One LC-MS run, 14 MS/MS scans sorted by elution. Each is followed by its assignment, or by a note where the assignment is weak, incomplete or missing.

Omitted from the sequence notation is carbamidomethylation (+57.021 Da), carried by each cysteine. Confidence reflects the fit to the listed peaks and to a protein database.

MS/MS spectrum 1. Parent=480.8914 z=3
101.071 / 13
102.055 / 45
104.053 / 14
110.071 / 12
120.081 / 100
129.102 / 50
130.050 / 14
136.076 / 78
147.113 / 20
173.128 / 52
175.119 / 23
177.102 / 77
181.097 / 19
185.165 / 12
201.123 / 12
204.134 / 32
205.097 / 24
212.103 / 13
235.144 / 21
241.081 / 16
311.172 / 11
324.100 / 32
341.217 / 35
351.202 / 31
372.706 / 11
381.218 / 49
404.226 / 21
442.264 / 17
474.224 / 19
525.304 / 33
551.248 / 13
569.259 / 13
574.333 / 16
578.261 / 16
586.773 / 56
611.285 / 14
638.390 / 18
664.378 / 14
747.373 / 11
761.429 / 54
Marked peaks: y(1) +K at 147.113, y(2) +G at 204.134, y(3) +F at 351.202, y(5) +EM at 611.285, b(4) at 442.264, y(1)-18 at 129.102, b(3)-18 at 311.172, immonium E at 102.055, immonium M at 104.053, immonium F at 120.081
Top candidate: KAELEEEEMFGK at M+1, probability 75%

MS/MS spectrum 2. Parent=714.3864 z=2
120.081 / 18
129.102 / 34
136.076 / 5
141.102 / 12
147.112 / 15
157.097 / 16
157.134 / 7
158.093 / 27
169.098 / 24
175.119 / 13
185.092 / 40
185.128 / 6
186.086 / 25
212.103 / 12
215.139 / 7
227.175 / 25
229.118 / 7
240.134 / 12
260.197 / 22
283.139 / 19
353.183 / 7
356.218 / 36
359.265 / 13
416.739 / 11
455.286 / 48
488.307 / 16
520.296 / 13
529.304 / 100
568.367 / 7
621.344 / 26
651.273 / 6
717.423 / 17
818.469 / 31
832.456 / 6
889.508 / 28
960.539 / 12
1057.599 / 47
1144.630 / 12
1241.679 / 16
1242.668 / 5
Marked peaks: y(1) +R at 175.119, y(7) at 717.423, y(8) +T at 818.469, y(9) +A at 889.508, y(10) +A at 960.539, y(11) +P at 1057.599, y(11)^2 at 529.304, y(12) +S at 1144.630, y(13) +P at 1241.679, y(13)^2 at 621.344, b(2) +NA at 186.086, b(3) +P at 283.139, y(11)-18^2 at 520.296, a(2) at 158.093, internal AP-28 at 141.102, internal PS-28 at 157.097, internal LA-28 at 157.134, internal AP at 169.098, internal PS at 185.092, internal LA at 185.128, internal PAA at 240.134, internal APSP at 353.183
Top candidate: NAPSPAATSSLAIAR at M+1, probability 99%
Explained intensity: 64%

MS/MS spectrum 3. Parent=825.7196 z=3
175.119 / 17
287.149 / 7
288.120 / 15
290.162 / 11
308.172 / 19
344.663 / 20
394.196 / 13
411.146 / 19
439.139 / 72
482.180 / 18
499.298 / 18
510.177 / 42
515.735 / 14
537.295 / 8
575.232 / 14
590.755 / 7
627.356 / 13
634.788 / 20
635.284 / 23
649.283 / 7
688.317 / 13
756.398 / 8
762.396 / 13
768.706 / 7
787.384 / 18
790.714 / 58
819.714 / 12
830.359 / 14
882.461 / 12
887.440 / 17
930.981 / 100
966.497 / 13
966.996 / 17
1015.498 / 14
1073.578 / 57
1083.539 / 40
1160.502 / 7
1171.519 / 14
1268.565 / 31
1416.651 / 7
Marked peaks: y(1) +R at 175.119, y(4) +PNL at 499.298, y(5) +Q at 627.356, y(6) +E at 756.398, y(7) +M at 887.440, y(9) +GA at 1015.498, y(13) at 1416.651, a(2) at 287.149
Top candidate: QWFGCHLKGETNGAMEQPNLR at M+2, probability 65% or QWFGCHLKGETN[+0.9840]GAMEQPNLR at M+1, probability 20%
The 1 Da shift has two readings: isotope or deamidation.

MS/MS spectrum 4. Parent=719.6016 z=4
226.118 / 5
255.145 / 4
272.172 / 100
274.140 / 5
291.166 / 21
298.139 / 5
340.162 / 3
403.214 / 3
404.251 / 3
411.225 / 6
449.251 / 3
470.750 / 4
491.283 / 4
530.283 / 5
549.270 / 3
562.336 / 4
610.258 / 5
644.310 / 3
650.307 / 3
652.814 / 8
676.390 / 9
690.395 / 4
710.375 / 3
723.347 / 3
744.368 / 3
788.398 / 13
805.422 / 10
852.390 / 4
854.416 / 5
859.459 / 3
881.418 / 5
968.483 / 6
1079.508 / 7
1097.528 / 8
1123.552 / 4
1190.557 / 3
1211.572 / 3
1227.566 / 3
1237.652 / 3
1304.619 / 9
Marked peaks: -
Top candidate: unassigned

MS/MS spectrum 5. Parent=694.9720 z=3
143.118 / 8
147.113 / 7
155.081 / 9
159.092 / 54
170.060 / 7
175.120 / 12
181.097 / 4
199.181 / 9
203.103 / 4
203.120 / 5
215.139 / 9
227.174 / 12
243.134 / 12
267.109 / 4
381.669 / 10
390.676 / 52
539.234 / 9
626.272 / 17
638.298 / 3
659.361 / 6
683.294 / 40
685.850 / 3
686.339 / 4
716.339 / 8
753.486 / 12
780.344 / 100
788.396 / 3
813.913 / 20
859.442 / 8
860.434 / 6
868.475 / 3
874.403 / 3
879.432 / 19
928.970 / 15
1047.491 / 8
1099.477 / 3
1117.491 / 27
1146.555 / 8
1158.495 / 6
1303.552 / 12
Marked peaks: y(1) +R at 175.120, y(4) +GFC at 539.234, y(5) +S at 626.272, y(6) +G at 683.294, y(7) +P at 780.344, y(7)^2 at 390.676, b(7) at 716.339, b(9) +GT at 874.403, b(12) +N[+0.9840]GA at 1117.491, y(7)-18^2 at 381.669, b(12)-18 at 1099.477, internal PG at 155.081, internal TL at 215.139, immonium W at 159.092
Top candidate: GSGYTLHGTN[+0.9840]GAWPGSGFCR, probability 85%
Explained intensity: 63%

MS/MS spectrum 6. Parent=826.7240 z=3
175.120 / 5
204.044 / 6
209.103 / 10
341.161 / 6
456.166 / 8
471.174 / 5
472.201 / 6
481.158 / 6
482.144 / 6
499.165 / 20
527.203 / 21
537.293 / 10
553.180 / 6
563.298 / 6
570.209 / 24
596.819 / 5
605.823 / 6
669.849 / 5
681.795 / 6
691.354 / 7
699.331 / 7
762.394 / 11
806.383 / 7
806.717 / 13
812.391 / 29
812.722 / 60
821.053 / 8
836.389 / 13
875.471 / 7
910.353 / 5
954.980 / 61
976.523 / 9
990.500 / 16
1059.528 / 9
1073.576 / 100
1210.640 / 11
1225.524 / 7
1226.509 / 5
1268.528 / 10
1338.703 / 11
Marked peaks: y(1) +R at 175.120, y(5) at 563.298, y(6) +Q at 691.354, y(7) +A at 762.394, y(8) +L at 875.471, y(9) +T at 976.523, y(10) +P at 1073.576, y(10)^2 at 537.293, y(11) +H at 1210.640, y(11)^2 at 605.823, y(13) +GA at 1338.703, y(13)^2 at 669.849, y(18)^2 at 954.980, y(19)^2 +A at 990.500, b(1) +[+43.0058]-C at 204.044, b(4) +GTH at 499.165, b(5) +A at 570.209, b(8) +PGW at 910.353, b(12) at 1268.528, y(11)-18^2 at 596.819, b(4)-18 at 481.158, a(4) at 471.174, parent-17^3 at 821.053, internal HA at 209.103, internal PGW at 341.161, internal PGWM at 472.201
Top candidate: [+43.0058]-CGTHAPGWMVGAHPTLAQGMVTR, probability 90%
Explained intensity: 66%

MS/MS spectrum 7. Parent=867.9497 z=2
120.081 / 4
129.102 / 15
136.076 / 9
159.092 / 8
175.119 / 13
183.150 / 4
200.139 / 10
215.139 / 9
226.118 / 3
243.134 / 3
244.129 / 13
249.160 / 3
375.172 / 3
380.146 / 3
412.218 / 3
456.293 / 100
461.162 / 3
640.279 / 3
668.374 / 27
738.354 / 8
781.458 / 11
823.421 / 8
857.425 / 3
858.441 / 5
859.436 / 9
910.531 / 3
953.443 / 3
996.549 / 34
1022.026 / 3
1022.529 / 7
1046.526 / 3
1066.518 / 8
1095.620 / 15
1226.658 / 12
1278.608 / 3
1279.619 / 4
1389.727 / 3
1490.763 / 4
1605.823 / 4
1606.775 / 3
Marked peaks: y(1) +R at 175.119, y(4) +PLA at 456.293, y(6) +PD at 668.374, y(7) +L at 781.458, y(9) +SQ at 996.549, y(10) +V at 1095.620, y(11) +M at 1226.658, y(12) +Y at 1389.727, y(13) +T at 1490.763, b(2) +KD at 244.129, b(6) at 738.354, b(8) +SQ at 953.443, b(9) +L at 1066.518, b(11) +PD at 1278.608, b(2)-18 at 226.118, parent-18^2 at 858.441, internal DTY at 380.146, immonium Y at 136.076, b(11) 13C at 1279.619
Top candidate: KDTYMVSQLPDPLAR at M+1, probability 99%
Explained intensity: 72%

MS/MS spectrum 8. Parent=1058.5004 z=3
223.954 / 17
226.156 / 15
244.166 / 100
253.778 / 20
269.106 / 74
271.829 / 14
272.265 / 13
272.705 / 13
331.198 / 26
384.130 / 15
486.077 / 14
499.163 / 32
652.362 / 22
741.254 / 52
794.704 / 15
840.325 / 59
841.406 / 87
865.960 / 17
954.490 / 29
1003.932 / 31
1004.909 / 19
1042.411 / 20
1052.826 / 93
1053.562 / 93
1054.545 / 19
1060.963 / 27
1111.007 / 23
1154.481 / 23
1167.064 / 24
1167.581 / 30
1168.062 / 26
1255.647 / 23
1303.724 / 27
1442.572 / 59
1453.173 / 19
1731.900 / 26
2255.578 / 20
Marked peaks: y(2) +PK at 244.166, y(3) +S at 331.198, y(7) at 841.406, y(8) +L at 954.490, y(9) +V at 1053.562, y(11) +HI at 1303.724, y(11)^2 at 652.362, y(16)^2 at 865.960, y(21)^2 at 1167.064, b(2) +HM at 269.106, b(3) +D at 384.130, b(4) +D at 499.163, b(6) +NQ at 741.254, b(7) +V at 840.325, b(10) +SNI at 1154.481, b(12) +CQ at 1442.572, b(18)^2 at 1003.932, y(2)-18 at 226.156
Top candidate: HMDDNQVSNICQPSSGVHIVLPSYYSPK at M+1, probability 98%
Explained intensity: 63%

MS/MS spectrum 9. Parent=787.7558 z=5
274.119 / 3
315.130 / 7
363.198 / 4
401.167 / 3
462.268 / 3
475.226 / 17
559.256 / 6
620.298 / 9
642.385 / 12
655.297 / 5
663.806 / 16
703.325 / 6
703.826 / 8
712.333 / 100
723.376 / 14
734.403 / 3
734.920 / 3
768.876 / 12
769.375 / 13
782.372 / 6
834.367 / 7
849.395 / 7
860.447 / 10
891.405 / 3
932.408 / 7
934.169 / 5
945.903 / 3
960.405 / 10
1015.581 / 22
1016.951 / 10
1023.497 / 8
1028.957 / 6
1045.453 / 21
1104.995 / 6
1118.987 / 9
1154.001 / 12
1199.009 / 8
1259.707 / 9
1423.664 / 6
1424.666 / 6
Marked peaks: y(3) +TSR at 363.198, y(4) +V at 462.268, y(6) +NF at 723.376, y(7) +H at 860.447, y(8) +Y at 1023.497, y(10)^2 +SE at 620.298, y(11)^2 +S at 663.806, y(12) +P at 1423.664, y(12)^2 at 712.333, y(12)^3 at 475.226, y(13)^2 +L at 768.876, b(7) at 834.367, b(16)^2 at 960.405, b(17)^2 +L at 1016.951, b(18)^2 +G at 1045.453, b(19)^2 +F at 1118.987, b(20)^2 +C at 1199.009, y(11)-17^2 at 655.297, y(12)-18^2 at 703.325, y(12)-17^2 at 703.826, internal PSSE at 401.167, y(13)^2 13C at 769.375, y(12) 13C at 1424.666
Top candidate: TVCTKEDPFECTHWAGLGFCLPSSEYHNFVTSR at M+2, probability 90%
Explained intensity: 72%

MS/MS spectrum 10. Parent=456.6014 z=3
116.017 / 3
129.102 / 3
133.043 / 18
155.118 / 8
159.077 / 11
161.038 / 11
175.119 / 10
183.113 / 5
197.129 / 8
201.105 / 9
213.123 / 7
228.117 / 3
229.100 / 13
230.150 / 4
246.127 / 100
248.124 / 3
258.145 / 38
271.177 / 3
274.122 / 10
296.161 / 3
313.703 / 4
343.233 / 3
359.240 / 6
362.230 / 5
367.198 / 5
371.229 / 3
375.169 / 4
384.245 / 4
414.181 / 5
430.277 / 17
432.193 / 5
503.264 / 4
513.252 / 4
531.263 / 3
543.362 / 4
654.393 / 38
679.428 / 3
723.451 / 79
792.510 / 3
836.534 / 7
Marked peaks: -
Top candidate: unidentified

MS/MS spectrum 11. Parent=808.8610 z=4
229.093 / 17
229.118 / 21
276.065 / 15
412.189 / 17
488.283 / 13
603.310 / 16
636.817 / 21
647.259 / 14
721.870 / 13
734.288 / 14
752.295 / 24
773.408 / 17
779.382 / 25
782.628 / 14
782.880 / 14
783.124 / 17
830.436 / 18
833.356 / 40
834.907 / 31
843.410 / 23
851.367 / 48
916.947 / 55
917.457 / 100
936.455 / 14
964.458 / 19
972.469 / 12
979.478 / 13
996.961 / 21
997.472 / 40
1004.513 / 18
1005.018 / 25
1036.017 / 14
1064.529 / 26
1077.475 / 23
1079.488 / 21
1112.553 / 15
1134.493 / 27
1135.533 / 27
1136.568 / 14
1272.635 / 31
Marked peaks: y(4) at 488.283, y(5) +D at 603.310, y(7) +GL at 773.408, y(8) +G at 830.436, y(9) +S at 917.457, y(10) +F at 1064.529, y(12) +HA at 1272.635, y(12)^2 at 636.817, y(14)^2 +AV at 721.870, y(15)^2 +D at 779.382, y(16)^2 +Q at 843.410, y(17)^2 +F at 916.947, y(18)^2 +C at 996.961, y(20)^2 +DC at 1134.493, b(6) at 752.295, b(7) +V at 851.367, b(8) +L at 964.458, b(9) +D at 1079.488, y(16)-17^2 at 834.907, b(5)-18 at 647.259, b(6)-18 at 734.288, b(7)-18 at 833.356, a(8) at 936.455, internal NN at 229.093, internal LD at 229.118, internal DC at 276.065
Top candidate: YNHSYSVLDCCFQDAVHAFSGGLDNNLK at M+1, probability 99%
Explained intensity: 72%

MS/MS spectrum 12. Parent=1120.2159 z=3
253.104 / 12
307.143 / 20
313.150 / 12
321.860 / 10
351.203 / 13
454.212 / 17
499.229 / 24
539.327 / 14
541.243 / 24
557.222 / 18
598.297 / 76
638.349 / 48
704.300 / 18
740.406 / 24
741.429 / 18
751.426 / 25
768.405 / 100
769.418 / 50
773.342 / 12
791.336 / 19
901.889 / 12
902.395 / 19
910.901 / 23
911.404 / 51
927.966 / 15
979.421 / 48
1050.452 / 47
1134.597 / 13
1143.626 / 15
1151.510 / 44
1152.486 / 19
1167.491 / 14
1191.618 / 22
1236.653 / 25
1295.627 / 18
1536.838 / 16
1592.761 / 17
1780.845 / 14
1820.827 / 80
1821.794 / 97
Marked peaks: y(2) +CK at 307.143, y(3) +F at 454.212, y(4) +S at 541.243, y(5) +Y at 704.300, y(6) +S at 791.336, y(8) +ST at 979.421, y(9) +A at 1050.452, y(10) +T at 1151.510, y(16) at 1821.794, y(16)^2 at 911.404, y(24)^2 at 1295.627, b(6) at 598.297, b(8) +AV at 768.405, b(16) at 1536.838, y(16)-18^2 at 902.395, a(8) at 740.406, internal PSGWA at 499.229
Top candidate: GIPSGWAVPIGTSVTLPN[+0.9840]TEDLTASTSYSFCK at M+1, probability 85% or GIPSGWAVPIGTSVTLPNTEDLTASTSYSFCK at M+2, probability 5%
The 1 Da shift has two readings: isotope or deamidation.
Explained intensity: 57%

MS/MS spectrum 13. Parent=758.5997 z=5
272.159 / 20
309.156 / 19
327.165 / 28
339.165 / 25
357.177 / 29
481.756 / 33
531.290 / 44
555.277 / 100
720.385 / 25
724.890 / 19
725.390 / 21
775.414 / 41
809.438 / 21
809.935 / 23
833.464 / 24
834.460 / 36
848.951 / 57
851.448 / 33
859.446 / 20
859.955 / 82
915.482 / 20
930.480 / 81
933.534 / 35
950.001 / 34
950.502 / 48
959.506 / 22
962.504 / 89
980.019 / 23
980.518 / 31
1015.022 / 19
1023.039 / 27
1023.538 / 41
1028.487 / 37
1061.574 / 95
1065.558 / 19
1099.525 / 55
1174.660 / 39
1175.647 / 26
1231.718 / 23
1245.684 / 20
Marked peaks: y(9) at 933.534, y(14)^2 at 724.890, y(15)^2 +T at 775.414, y(16)^2 +F at 848.951, y(17)^2 +Y at 930.480, y(18)^2 +V at 980.019, b(3) +SAL at 272.159, b(14)^2 at 720.385, b(18)^2 at 915.482, y(14)^2 13C at 725.390, y(18)^2 13C at 980.518
Top candidate: SALWGGSLLRPEATGYGLVYFTAEMLATKGDSLKGK at M+1, probability 60%

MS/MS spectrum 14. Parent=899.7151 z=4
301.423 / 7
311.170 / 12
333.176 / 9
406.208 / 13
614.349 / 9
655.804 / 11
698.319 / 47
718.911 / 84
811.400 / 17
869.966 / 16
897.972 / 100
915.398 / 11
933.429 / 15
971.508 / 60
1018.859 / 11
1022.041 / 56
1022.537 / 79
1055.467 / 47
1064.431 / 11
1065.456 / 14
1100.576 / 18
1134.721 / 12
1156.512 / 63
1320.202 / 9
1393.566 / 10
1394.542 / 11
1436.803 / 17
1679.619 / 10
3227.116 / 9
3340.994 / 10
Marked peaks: y(3) +DAK at 333.176, y(6) +PAL at 614.349, y(13) at 1436.803, y(13)^2 at 718.911, y(16)^2 +GWD at 897.972, y(17)^2 +F at 971.508, y(18)^2 +T at 1022.041, b(4)-18 at 311.170, y(18)^2 13C at 1022.537
Top candidate: GISAVDPSQSPLGWGVTFGWDPELVRDLPALDAK at M+2, probability 60%

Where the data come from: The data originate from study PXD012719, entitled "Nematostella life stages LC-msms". Sample organism: Nematostella vectensis. Digestion was done with trypsin. The measurements used Q Exactive as the mass spectrometer and HCD for fragmentation.